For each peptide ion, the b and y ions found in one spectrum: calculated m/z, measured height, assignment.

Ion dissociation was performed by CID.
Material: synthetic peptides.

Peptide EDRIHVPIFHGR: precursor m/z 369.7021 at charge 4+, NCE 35
175.119 8 y1
185.103 13 y3^2
232.140 27 y2
242.806 12 y6^3
250.801 1 b6^3
258.638 8 y4^2
275.829 8 y7^3
315.180 10 y5^2
321.515 13 y8^3
326.164 28 b5^2
359.210 4 y9^3
363.706 17 y6^2
369.199 3 y3
369.870 2 b9^3
375.698 16 b6^2
401.178 2 b3
411.244 5 y10^3
413.240 27 y7^2
415.556 12 b10^3
424.225 3 b7^2
449.586 3 y11^3
480.767 11 b8^2
481.770 15 y8^2
514.262 2 b4
516.268 100 y4
554.301 7 b9^2
629.352 11 y5
651.321 11 b5
726.405 2 y6
750.389 2 b6

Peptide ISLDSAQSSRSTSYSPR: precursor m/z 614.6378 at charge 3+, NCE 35
201.123 3 b2
359.204 2 y3
429.234 4 b4
477.244 3 y8^2
520.760 2 y9^2
522.267 6 y4
523.267 4 b10^2
564.276 10 y10^2
566.783 3 b11^2
587.304 3 b6
609.299 7 y5
628.305 11 y11^2
660.823 2 b13^2
663.823 13 y12^2
707.339 25 y13^2
710.347 2 y6
764.853 49 y14^2
797.379 3 y7
821.395 100 y15^2
864.911 32 y16^2

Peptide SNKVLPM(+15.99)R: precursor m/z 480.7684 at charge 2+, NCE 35
175.119 4 y1
202.082 6 b2
322.154 1 y2
330.177 22 b3
380.231 61 y6^2
393.713 2 b7^2
419.207 64 y3
429.246 51 b4
437.252 12 y7^2
532.291 100 y4
542.330 34 b5
631.360 99 y5
639.382 2 b6
759.455 14 y6
786.418 3 b7

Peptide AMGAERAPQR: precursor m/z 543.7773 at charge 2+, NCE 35
175.119 47 y1
203.085 13 b2
260.106 17 b3
303.178 7 y2
314.188 100 y5^2
331.143 5 b4
378.709 4 y6^2
392.692 2 b8^2
400.230 45 y3
414.228 6 y7^2
442.738 23 y8^2
456.721 4 b9^2
460.186 4 b5
471.267 63 y4
508.259 14 y9^2
616.287 37 b6
627.369 7 y5
687.324 34 b7
756.411 3 y6
784.377 4 b8
884.470 19 y8
912.436 83 b9

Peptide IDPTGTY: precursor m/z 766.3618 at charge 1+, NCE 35
427.219 3 b4
484.240 7 b5
538.251 100 y5
585.288 45 b6
653.278 3 y6

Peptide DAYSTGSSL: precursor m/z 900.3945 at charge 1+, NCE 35
350.135 11 b3
437.167 11 b4
464.235 63 y5
538.214 37 b5
551.267 77 y6
595.236 40 b6
682.268 81 b7
714.330 42 y7
769.300 100 b8

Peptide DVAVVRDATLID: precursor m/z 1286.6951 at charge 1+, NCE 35
640.378 7 b6
755.405 19 b7
803.426 1 y7
826.442 3 b8
902.494 2 y8
927.489 2 b9
1001.563 1 y9
1040.573 15 b10
1072.600 4 y10
1153.658 63 b11
1171.668 100 y11

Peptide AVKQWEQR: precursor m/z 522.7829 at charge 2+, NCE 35
171.113 2 b2
175.119 3 y1
299.208 4 b3
303.178 34 y2
373.683 1 y5^2
427.266 18 b4
432.220 10 y3
437.730 100 y6^2
487.264 12 y7^2
613.346 3 b5
618.299 43 y4
742.388 16 b6
746.358 56 y5
870.447 2 b7
874.453 13 y6

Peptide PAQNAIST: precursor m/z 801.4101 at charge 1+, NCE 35
297.156 34 b3
391.219 1 y4
411.199 16 b4
482.236 45 b5
505.262 2 y5
595.320 100 b6
633.320 25 y6
682.352 79 b7
704.357 7 y7

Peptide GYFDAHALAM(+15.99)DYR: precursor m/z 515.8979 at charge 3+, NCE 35
221.092 9 b2
336.145 3 y5^2
338.182 4 y2
368.160 2 b3
438.206 3 b8^2
453.209 2 y3
473.725 3 b9^2
496.735 3 y8^2
532.253 4 y9^2
547.242 2 b10^2
589.767 15 y10^2
600.245 4 y4
604.756 3 b11^2
663.301 100 y11^2
671.282 5 y5
875.405 2 b8